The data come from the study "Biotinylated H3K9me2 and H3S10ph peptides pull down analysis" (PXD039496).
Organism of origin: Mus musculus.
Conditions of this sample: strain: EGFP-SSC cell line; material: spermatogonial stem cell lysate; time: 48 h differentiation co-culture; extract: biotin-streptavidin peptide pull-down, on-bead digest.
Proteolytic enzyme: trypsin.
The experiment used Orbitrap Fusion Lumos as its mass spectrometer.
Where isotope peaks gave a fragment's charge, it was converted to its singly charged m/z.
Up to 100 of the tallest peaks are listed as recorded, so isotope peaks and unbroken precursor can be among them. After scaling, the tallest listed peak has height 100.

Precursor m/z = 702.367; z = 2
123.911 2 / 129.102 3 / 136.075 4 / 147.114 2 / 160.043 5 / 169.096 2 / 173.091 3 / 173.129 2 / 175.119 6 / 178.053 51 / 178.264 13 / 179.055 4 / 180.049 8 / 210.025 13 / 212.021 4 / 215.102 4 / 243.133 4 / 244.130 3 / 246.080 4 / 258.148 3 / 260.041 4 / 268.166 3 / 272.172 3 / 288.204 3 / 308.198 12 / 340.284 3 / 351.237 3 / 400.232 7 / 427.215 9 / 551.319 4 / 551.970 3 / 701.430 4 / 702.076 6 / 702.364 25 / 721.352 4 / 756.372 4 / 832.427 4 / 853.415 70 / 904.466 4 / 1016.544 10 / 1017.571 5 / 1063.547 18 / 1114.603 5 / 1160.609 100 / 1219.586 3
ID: TAAPPIPGPSDGAPR
Confidence: 99%
PTMs: none; Formula: C61H98N18O20; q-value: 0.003; Protein: Zinc finger CCCH domain-containing protein 3 (Zc3h3, Q8CHP0); Observed mass: 1402.719 Da; Residues the ladder does not order: T1-A2, P5-I6, G8-D11, G12-A13
What each peak is:
169.096	internal AP
173.091	b2
175.119	y1
244.130	b3
268.166	internal IPG
272.172	y2
308.198	internal PPI
400.232	y4
427.215	y9²⁺
551.319	b6
702.364	parent²⁺
756.372	y8
853.415	y9
1063.547	y11
1160.609	y12